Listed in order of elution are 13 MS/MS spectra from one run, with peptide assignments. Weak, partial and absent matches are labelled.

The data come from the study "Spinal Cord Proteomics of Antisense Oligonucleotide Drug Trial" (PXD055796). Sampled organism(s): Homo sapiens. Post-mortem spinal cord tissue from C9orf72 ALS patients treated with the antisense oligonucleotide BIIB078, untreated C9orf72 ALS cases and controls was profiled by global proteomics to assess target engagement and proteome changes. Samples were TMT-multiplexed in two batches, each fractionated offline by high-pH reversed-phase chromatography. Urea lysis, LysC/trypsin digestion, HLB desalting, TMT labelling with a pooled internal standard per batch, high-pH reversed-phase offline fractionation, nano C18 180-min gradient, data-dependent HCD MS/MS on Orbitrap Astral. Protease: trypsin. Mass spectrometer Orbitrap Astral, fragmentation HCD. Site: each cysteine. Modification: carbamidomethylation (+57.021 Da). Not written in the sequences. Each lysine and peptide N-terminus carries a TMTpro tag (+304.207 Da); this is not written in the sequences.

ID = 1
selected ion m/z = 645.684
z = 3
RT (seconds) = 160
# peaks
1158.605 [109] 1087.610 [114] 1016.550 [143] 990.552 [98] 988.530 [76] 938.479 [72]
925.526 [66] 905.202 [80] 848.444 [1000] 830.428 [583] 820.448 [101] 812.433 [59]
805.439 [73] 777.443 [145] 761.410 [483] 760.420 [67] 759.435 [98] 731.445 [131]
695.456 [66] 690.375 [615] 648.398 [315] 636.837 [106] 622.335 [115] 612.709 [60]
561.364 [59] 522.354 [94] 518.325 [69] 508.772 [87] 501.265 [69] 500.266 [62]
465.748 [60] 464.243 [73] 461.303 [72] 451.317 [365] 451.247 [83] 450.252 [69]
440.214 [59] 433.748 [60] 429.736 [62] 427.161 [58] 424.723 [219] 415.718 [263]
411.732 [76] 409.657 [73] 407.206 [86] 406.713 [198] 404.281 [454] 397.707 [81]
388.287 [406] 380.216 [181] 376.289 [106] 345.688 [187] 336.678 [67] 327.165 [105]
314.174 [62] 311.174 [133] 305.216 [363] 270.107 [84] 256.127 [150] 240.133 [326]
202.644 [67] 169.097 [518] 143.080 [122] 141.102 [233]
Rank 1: VNGDASPAAAES[Dehydrated]GAK
Probability correct: 75%
Competing matches: anything else (25%)
Measured neutral mass: 1934.030 Da
Annotated peaks: internal-PA-CO at 141.102, internal-AA at 143.080, internal-PA at 169.097, internal-PAA at 240.133, internal-ASP at 256.127, internal-AES[Dehydrated] at 270.107, whole tag at 305.216, internal-PAAA at 311.174, internal-ASPA at 327.165, a1+ at 376.289, y5-H2O++ at 380.216, b1+ at 404.281, internal-PAAAE at 440.214, y1+ at 451.317, b2+ at 518.325, y2+ at 522.354, y3-H2O+ at 561.364, y4+ at 648.398, b4+ at 690.375, y5-H2O+ at 759.435, y5-NH3+ at 760.420, b5+ at 761.410, y5+ at 777.443, a6+ at 820.448, b6-H2O+ at 830.428, b6+ at 848.444, y8+ at 990.552, y9+ at 1087.610, b10+ at 1158.605

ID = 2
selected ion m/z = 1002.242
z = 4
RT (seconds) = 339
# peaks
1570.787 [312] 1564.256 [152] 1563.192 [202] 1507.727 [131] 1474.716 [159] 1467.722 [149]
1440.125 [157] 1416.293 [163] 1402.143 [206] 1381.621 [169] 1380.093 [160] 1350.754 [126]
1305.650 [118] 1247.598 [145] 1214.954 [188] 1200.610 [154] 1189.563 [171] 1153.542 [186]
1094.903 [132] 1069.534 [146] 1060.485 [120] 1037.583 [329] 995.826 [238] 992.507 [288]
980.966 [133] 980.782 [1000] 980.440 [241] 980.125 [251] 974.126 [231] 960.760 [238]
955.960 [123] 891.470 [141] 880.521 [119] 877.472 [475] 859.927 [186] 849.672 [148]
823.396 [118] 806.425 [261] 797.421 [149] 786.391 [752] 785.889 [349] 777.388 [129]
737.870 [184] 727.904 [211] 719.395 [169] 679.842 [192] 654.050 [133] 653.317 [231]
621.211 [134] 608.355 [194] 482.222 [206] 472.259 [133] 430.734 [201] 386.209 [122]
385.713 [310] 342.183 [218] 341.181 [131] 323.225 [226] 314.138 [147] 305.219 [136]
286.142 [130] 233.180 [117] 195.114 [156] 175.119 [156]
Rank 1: AGQGTSAPPEASPTAAPESSTSFPPAPTSGMSHPPPAAR with an M+2 precursor
Probability correct: 60%
Competing matches: anything else (40%)
Measured neutral mass: 4004.939 Da (M+2 peak)
Annotated peaks: y1+ at 175.119, internal-SPT at 286.142, internal-PTAA at 341.181, internal-FPP at 342.183, internal-PPEAS at 482.222, y6+ at 608.355, y13++ at 653.317, y14-H2O++ at 679.842, b5+ at 719.395, y16-NH3++ at 777.388, y16++ at 785.889, y16++ isotope at 786.391, b6+ at 806.425, b7+ at 877.472, y23++ at 1153.542, b10+ at 1200.610, y13+ at 1305.650, y32++ at 1564.256, y16+ at 1570.787

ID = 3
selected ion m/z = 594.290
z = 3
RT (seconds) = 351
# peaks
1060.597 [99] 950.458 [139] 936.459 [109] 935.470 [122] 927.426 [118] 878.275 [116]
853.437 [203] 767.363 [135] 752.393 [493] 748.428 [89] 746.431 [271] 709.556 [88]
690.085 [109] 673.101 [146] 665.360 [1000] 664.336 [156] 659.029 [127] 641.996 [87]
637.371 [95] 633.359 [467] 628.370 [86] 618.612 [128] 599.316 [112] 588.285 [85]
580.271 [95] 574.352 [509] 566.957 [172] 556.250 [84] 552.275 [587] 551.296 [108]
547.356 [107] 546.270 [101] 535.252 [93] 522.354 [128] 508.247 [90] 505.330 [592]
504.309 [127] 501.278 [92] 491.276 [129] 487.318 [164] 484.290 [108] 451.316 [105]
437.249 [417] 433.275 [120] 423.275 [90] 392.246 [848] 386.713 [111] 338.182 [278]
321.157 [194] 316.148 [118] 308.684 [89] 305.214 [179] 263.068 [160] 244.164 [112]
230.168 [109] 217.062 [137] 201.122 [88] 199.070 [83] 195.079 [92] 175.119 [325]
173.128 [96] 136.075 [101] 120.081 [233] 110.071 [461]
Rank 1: SLCM[Oxidation]DTSLDVYR with an M+1 precursor
Probability correct: 99%
Molecular formula: C68[13C]7H123N17[15N]2O26S2
Source protein: Dehydrogenase/reductase SDR family member 7 (DHRS7, Q9Y394)
Position in protein: 145-156
Measured neutral mass: 1779.848 Da (M+1 peak)
Residues the ladder does not order: M4-D5, S7-L8
Annotated peaks: Imm-Y at 136.075, internal-SL-CO at 173.128, y1+ at 175.119, internal-SL at 201.122, internal-M[Oxidation]D at 263.068, whole tag at 305.214, internal-SLD at 316.148, y2-NH3+ at 321.157, y2+ at 338.182, b1+ at 392.246, y3+ at 437.249, b2-H2O+ at 487.318, b2+ at 505.330, y4-NH3+ at 535.252, y4+ at 552.275, p-NH3+++ at 588.285, a3+ at 637.371, b3+ at 665.360, y6+ at 752.393, y7+ at 853.437, b5+ at 927.426, y8-H2O+ at 950.458

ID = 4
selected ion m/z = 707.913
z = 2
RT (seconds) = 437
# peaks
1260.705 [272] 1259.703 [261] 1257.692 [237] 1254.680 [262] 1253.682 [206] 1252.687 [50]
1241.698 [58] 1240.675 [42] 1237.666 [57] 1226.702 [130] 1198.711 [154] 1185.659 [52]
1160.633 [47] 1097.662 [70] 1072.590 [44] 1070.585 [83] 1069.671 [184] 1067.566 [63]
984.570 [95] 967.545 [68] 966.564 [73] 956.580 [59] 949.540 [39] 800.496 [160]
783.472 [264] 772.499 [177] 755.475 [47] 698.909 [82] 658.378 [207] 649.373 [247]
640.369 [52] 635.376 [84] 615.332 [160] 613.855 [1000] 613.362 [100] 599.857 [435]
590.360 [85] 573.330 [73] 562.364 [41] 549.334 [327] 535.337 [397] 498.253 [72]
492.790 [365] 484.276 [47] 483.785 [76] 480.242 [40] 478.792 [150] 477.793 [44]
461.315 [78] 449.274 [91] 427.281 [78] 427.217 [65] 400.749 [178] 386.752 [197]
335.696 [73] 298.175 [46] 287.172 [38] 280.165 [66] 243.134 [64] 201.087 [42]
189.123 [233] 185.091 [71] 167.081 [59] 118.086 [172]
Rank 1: REPLPSLEAV
Probability correct: 99%
Molecular formula: C57[13C]7H108N14[15N]2O19
Source protein: Syntaxin-binding protein 1 (STXBP1, P61764)
Position in protein: 65-74
Measured neutral mass: 1413.811 Da
Residues the ladder does not order: P3-L4
Annotated peaks: y1+ at 118.086, internal-PS-H2O at 167.081, internal-PS at 185.091, y2+ at 189.123, internal-EA at 201.087, internal-LE at 243.134, internal-LPS-H2O at 280.165, internal-LPS at 298.175, internal-PSLE at 427.217, b5++ at 449.274, b1+ at 461.315, b6-H2O++ at 483.785, b6-NH3++ at 484.276, b6++ at 492.790, internal-PSLEA at 498.253, b7++ at 549.334, a2+ at 562.364, b2-NH3+ at 573.330, b2+ at 590.360, b8++ at 613.855, y6+ at 615.332, b9-H2O++ at 640.369, b9++ at 649.373, p-H2O++ at 698.909, a4+ at 772.499, b4-NH3+ at 783.472, b4+ at 800.496, a6+ at 956.580, b6-H2O+ at 966.564, b6-NH3+ at 967.545, b6+ at 984.570, a7+ at 1069.671, b7+ at 1097.662, a8+ at 1198.711, b8+ at 1226.702

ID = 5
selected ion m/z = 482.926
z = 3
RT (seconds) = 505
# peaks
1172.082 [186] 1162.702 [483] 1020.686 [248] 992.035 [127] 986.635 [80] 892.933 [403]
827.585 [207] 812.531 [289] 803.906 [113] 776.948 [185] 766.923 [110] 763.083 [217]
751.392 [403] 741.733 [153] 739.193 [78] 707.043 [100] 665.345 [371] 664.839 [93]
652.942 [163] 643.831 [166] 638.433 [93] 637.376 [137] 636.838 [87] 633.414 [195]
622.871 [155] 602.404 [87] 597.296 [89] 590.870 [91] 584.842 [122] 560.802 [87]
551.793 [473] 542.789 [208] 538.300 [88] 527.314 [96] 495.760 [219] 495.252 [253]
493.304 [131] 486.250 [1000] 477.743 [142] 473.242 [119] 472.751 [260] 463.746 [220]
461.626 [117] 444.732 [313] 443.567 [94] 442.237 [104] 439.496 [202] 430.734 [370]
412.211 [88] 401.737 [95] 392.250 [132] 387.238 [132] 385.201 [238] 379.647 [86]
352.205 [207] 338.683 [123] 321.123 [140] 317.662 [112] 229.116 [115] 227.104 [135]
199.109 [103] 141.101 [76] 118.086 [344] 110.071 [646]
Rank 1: SLMDHTIPEV with an M+1 precursor
Probability correct: 99%
Molecular formula: C57[13C]7H105N13[15N]2O20S
Source protein: Syntenin-1 (SDCBP, O00560)
Position in protein: 289-298
Measured neutral mass: 1445.756 Da (M+1 peak)
Residues the ladder does not order: S1-D4, P8-E9
Annotated peaks: Imm-H at 110.071, y1+ at 118.086, y2-H2O+ at 229.116, b5++ at 444.732, b6-H2O++ at 486.250, b6++ at 495.252, b7-H2O++ at 542.789, b7++ at 551.793, b9++ at 664.839, b9++ isotope at 665.345, b4+ at 751.392

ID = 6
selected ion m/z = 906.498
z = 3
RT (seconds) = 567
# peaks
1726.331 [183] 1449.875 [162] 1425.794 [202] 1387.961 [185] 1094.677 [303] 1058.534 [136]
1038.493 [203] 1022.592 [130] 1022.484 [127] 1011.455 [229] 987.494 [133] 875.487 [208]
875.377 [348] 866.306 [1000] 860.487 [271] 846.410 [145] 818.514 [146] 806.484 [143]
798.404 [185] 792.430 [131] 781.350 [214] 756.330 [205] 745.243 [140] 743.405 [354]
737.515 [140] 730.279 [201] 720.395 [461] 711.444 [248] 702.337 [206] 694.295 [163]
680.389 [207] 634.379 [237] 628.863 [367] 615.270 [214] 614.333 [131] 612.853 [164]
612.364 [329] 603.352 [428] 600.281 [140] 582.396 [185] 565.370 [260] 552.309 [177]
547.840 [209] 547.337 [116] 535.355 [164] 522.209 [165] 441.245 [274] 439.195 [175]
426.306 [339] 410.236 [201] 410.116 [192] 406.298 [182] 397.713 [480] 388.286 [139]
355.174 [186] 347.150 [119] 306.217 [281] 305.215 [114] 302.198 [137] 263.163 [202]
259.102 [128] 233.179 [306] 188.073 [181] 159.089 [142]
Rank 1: no confident match
Measured neutral mass: 2716.472 Da

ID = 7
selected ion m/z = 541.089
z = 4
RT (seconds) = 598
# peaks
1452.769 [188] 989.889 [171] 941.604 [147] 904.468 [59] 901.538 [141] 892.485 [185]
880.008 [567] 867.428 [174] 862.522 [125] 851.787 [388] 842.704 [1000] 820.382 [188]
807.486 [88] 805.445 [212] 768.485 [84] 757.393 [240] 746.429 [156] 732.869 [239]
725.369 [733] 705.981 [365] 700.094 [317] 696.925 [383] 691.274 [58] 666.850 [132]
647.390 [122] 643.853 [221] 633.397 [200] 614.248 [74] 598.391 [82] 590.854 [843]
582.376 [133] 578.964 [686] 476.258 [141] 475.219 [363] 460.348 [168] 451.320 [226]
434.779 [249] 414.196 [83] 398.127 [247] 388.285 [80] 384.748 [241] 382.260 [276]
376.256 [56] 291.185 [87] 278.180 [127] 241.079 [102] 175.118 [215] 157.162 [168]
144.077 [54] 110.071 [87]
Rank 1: MKPNTLVLGFK with an M+1 precursor
Probability correct: 99%
Molecular formula: C82[13C]21H173N17[15N]6O23S
Source protein: Solute carrier family 12 member 2 (SLC12A2, P55011)
Position in protein: 879-889
Measured neutral mass: 2160.327 Da (M+1 peak)
Residues the ladder does not order: M1-K2, P3-T5, L8-G9
Annotated peaks: y2-NH3++ at 291.185, y4++ at 384.748, b2++ at 434.779, y1+ at 451.320, b5++ at 590.854, y2+ at 598.391, b6++ at 647.390, b7++ at 696.925, y4+ at 768.485

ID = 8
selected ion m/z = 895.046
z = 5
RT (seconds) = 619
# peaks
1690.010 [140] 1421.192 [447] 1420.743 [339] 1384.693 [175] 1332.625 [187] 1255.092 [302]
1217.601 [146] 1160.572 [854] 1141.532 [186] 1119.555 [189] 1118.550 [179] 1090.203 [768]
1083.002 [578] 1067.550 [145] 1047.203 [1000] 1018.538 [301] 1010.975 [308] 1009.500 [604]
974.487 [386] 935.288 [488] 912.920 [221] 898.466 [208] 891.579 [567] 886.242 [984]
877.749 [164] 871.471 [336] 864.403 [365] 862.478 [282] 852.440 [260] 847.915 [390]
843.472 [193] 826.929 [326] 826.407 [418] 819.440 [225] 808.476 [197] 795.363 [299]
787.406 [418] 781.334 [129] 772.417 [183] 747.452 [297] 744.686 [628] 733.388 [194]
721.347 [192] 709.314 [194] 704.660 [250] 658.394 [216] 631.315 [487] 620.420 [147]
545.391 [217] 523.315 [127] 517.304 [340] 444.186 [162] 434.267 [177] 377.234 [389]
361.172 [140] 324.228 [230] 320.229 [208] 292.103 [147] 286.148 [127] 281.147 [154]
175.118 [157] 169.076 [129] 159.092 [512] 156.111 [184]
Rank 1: ELTVDPTAAGDVRPIMHHPPN[Deamidated]QIDDLETQWGVGSSPQR with an M+2 precursor
Probability correct: 30%
Competing matches: ELTVDPTAAGDVRPIMHHPPNQIDDLETQ[Deamidated]WGVGSSPQR with an M+2 precursor (20%); ELTVDPTAAGDVRPIMHHPPNQ[Deamidated]IDDLETQWGVGSSPQR with an M+2 precursor (5%); anything else (45%)
Measured neutral mass: 4470.194 Da (M+2 peak)
Annotated peaks (top candidate): Imm-W at 159.092, y1+ at 175.118, y2-NH3+ at 286.148, y6+ at 631.315, b4+ at 747.452, y8+ at 787.406, b5+ at 862.478

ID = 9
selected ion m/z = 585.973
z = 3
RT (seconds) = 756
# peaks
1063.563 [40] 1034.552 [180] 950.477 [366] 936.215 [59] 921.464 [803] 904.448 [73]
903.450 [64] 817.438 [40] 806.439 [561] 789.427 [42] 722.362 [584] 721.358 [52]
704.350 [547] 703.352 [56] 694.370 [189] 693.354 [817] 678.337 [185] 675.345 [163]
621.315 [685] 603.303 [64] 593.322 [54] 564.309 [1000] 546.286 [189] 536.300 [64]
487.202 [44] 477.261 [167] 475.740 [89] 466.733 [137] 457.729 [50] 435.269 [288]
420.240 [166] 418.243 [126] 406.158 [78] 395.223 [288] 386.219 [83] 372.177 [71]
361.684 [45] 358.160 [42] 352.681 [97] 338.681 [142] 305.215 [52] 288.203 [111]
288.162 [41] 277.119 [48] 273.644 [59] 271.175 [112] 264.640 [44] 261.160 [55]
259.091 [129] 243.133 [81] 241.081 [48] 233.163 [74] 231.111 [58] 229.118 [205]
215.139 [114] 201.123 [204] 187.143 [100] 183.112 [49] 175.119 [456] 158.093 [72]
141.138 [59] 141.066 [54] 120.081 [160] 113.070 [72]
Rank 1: N[Deamidated]GSGTLDLEEFLR
Probability correct: 99%
Molecular formula: C70[13C]7H123N17[15N]2O27
Source protein: Calcyphosin (CAPS, Q13938)
Position in protein: 158-170
Measured neutral mass: 1754.897 Da
Residues the ladder does not order: S3-G4
Annotated peaks: Imm-F at 120.081, y1-NH3+ at 158.093, y1+ at 175.119, internal-TL-CO at 187.143, internal-LD-CO at 201.123, internal-TL at 215.139, internal-LD at 229.118, internal-FL-CO at 233.163, internal-EE-H2O at 241.081, internal-LE at 243.133, internal-EE at 259.091, internal-FL at 261.160, y2-NH3+ at 271.175, internal-EF at 277.119, y2+ at 288.203, whole tag at 305.215, internal-DLE at 358.160, internal-LEE at 372.177, internal-EEF at 406.158, y3-NH3+ at 418.243, b1+ at 420.240, y3+ at 435.269, b2+ at 477.261, internal-DLEE at 487.202, a3+ at 536.300, b3-H2O+ at 546.286, y4+ at 564.309, a4+ at 593.322, b4-H2O+ at 603.303, b4+ at 621.315, y5-H2O+ at 675.345, y5+ at 693.354, a5+ at 694.370, b5-H2O+ at 704.350, b5+ at 722.362, y6+ at 806.439, b6-H2O+ at 817.438, y7-H2O+ at 903.450, y7-H2O+ isotope at 904.448, y7+ at 921.464, b7+ at 950.477, y8+ at 1034.552, b8+ at 1063.563

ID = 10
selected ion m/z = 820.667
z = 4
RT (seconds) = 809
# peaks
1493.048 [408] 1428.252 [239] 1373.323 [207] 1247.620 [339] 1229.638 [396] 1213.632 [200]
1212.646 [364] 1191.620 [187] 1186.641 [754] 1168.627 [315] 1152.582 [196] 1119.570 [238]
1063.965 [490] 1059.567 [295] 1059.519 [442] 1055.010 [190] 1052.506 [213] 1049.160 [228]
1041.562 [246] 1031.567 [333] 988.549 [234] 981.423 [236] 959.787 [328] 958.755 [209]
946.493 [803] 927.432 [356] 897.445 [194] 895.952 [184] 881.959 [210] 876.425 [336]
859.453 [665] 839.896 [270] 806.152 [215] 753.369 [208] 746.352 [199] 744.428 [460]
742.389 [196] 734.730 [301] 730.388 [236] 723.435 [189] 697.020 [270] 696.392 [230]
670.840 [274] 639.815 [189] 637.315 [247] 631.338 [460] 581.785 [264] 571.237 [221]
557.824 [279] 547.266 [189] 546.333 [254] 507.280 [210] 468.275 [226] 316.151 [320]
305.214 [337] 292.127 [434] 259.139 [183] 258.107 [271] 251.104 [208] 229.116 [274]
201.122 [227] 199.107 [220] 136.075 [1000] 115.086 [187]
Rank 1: YYLDSLDRIGAADYQPTEQ[Deamidated]DILRTR with an M+2 precursor
Probability correct: 40%
Competing matches: YYLDSLDRIGAADYQ[Deamidated]PTEQDILRTR with an M+2 precursor (10%); YYLDSLDRIGAADYQPTEQDILRTR with an M+3 precursor (5%); anything else (45%)
Measured neutral mass: 3278.639 Da (M+2 peak)
Annotated peaks (top candidate): Imm-Y at 136.075, internal-AAD at 258.107, y2-NH3+ at 259.139, whole tag at 305.214, internal-LDS at 316.151, b1+ at 468.275, y8-H2O++ at 507.280, b2+ at 631.338, y11-NH3++ at 670.840, b10-NH3++ at 742.389, b3+ at 744.428, b4+ at 859.453, b5+ at 946.493, y8+ at 1031.567, b6-H2O+ at 1041.562, b6+ at 1059.567, y10-NH3+ at 1212.646, y10+ at 1229.638

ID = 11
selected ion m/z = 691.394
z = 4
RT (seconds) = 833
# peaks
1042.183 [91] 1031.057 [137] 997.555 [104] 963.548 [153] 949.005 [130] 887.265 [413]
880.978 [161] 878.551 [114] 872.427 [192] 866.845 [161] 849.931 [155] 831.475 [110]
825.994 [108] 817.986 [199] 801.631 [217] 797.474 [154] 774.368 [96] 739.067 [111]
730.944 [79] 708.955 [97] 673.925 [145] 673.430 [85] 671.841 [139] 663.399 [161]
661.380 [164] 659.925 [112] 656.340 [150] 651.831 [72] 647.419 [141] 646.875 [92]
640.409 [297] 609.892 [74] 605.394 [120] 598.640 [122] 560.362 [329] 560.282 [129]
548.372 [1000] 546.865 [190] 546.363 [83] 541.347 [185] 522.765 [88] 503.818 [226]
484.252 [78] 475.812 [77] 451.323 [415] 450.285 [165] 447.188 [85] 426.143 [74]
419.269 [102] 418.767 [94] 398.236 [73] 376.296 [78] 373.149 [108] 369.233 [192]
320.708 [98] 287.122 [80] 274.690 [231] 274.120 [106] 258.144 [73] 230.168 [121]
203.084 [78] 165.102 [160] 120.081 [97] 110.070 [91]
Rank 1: VHVPVLGLVQNMSVFQCPK with an M+2 precursor
Probability correct: 99%
Molecular formula: C113[13C]14H208N28[15N]4O31S2
Source protein: Iron-sulfur cluster transfer protein NUBPL (NUBPL, Q8TB37)
Position in protein: 228-246
Measured neutral mass: 2761.547 Da (M+2 peak)
Residues the ladder does not order: V1-H2, L6-G7, M12-C17
Annotated peaks: Imm-H at 110.070, Imm-F at 120.081, y2++ at 274.690, b3++ at 320.708, b4++ at 369.233, internal-GLVQ at 398.236, b5++ at 418.767, b5++ isotope at 419.269, y1+ at 451.323, b7++ at 503.818, b2+ at 541.347, y2+ at 548.372, b8++ at 560.362, b9++ at 609.892, b3+ at 640.409, b10++ at 673.925, b11++ at 730.944, b13-NH3++ at 831.475

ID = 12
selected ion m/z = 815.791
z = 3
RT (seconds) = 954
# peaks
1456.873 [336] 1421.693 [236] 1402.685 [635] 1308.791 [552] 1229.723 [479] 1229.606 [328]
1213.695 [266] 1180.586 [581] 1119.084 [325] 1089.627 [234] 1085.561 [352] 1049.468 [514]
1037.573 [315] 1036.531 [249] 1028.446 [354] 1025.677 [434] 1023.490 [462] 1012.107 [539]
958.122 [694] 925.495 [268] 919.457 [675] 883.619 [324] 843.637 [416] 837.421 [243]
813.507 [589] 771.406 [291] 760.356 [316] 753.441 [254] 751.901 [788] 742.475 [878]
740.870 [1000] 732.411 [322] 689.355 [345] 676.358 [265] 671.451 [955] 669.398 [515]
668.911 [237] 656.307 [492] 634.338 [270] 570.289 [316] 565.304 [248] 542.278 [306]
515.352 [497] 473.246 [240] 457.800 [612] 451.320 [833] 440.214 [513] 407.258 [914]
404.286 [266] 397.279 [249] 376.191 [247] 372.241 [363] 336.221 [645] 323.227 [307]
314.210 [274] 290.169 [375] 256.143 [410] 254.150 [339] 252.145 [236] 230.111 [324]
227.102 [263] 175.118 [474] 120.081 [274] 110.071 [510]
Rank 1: PIGVAAVITPWNFPSAMITR
Probability correct: 85%
Competing matches: anything else (15%)
Molecular formula: C108[13C]7H182N26[15N]2O28S
Source protein: Succinate-semialdehyde dehydrogenase, mitochondrial (ALDH5A1, P51649)
Position in protein: 194-213
Measured neutral mass: 2444.351 Da
Residues the ladder does not order: P1-I2, G3-V4, V7-I8, T9-W11, N12-T19
Annotated peaks: Imm-F at 120.081, y1+ at 175.118, b2+ at 515.352, b4+ at 671.451, b5+ at 742.475, b6+ at 813.507, b8+ at 1025.677, y9+ at 1036.531, y12-H2O+ at 1402.685

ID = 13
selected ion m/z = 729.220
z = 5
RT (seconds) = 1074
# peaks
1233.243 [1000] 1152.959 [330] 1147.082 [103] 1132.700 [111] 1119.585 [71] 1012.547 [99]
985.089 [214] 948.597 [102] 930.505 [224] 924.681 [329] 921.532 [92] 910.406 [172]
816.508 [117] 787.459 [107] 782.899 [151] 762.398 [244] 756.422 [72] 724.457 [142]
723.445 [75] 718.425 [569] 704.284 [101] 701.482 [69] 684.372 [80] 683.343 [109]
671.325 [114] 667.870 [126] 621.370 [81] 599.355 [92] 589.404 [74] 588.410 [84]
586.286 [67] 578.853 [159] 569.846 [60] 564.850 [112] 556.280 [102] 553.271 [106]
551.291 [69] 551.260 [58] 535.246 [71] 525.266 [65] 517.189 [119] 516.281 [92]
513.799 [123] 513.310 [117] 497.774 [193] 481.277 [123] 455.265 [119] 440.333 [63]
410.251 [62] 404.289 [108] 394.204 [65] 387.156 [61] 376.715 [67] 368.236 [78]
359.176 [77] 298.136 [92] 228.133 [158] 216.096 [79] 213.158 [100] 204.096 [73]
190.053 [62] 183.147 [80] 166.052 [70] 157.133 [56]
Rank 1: VLALDSASILLMVQGTVIASTPTTQTPIPLQR with an M+3 precursor
Probability correct: 60%
Competing matches: anything else (40%)
Measured neutral mass: 3641.064 Da (M+3 peak)
Annotated peaks: y4+ at 513.310, y12-H2O++ at 667.870, b4+ at 701.482, y6+ at 723.445, b5+ at 816.508